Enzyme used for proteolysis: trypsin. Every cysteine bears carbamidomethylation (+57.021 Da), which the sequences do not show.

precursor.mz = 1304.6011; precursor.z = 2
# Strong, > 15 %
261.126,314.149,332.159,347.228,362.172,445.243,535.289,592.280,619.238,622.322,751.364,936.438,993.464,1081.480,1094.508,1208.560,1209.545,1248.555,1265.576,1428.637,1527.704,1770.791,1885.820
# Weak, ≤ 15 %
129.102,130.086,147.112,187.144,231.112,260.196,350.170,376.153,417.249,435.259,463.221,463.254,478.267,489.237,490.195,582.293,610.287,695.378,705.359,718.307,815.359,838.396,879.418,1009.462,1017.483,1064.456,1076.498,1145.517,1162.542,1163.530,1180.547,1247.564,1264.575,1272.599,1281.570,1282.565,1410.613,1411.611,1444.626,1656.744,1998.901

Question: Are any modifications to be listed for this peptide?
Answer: Yes. Modification list: oxidation on M5.

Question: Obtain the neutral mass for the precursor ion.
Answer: 2607.188 Da, the result of (m/z minus 1.00728) times 2.

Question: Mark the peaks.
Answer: [(129.102, "y1-18"), (130.086, "y1-17"), (147.112, "y1"), (231.112, "b2-18"), (260.196, "y2"), (261.126, "internal IM[Oxidation]"), (332.159, "b3-18"), (347.228, "y3"), (350.170, "b3"), (362.172, "internal TIM[Oxidation]"), (376.153, "internal M[Oxidation]LD"), (435.259, "a4"), (445.243, "b4-18"), (463.221, "internal TTIM[Oxidation]"), (463.254, "b4"), (478.267, "y4"), (489.237, "internal IM[Oxidation]LD"), (490.195, "internal M[Oxidation]LDN"), (535.289, "y5"), (582.293, "a5"), (592.280, "b5-18"), (610.287, "b5"), (622.322, "y6"), (705.359, "b6-18"), (751.364, "y7"), (838.396, "b7"), (879.418, "y8"), (936.438, "y9"), (993.464, "y10"), (1017.483, "b9-64"), (1064.456, "b9-17"), (1076.498, "y11-18"), (1081.480, "b9"), (1094.508, "y11"), (1162.542, "b10-18"), (1163.530, "b10-17"), (1180.547, "b10"), (1208.560, "y12"), (1247.564, "y13-18"), (1248.555, "y13-17"), (1265.576, "y13"), (1272.599, "precursor-64^2"), (1411.611, "y14-17"), (1428.637, "y14"), (1527.704, "y15"), (1656.744, "y16"), (1770.791, "y17"), (1885.820, "y18"), (1998.901, "y19")]

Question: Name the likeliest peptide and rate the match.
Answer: FTTIM[Oxidation]LDNEVYGNTGGQESGMSIK, probability 99%